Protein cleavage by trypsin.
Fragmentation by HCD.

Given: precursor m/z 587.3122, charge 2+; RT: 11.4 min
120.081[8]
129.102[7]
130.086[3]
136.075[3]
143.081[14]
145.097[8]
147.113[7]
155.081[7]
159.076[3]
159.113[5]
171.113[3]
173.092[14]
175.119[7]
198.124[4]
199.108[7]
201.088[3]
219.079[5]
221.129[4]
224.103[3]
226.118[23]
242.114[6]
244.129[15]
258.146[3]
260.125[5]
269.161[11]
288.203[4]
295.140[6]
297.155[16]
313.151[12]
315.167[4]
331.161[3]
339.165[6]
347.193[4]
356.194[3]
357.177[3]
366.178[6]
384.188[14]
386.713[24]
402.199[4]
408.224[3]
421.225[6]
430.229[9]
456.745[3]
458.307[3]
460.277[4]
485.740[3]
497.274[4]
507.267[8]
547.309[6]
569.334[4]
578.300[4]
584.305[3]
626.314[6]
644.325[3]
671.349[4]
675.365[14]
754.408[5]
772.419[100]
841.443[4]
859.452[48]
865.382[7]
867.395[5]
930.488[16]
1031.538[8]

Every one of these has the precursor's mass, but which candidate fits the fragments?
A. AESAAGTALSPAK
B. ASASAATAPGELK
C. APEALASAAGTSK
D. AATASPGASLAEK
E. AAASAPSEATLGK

D, AATASPGASLAEK.

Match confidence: very strong, 99%
Peak annotations:
772.419	y8
859.452	y9
386.713	y8(2+)
226.118	b3-18
297.155	b4-18
930.488	y10
244.129	b3
173.092	int(AT)
675.365	y7
143.081	b2
384.188	b5-18
313.151	int(ASPG)
430.229	y9(2+)
1031.538	y11
145.097	int(AT-28)
507.267	y11-18(2+)
155.081	int(PG)
147.113	y1
129.102	y1-18
547.309	y5
421.225	y9-18(2+)
242.114	int(SPG)
754.408	y8-18
260.125	int(TAS)
347.193	y3
497.274	int(PGASLA)
402.199	b5
315.167	b4
460.277	y4
578.300	precursor-18(2+)
841.443	y9-18
159.076	int(AS)
224.103	int(SPG-18)
357.177	int(TASP)
258.146	y2-18
130.086	y1-17
456.745	y10-18(2+)
201.088	int(AE)
331.161	int(ATAS)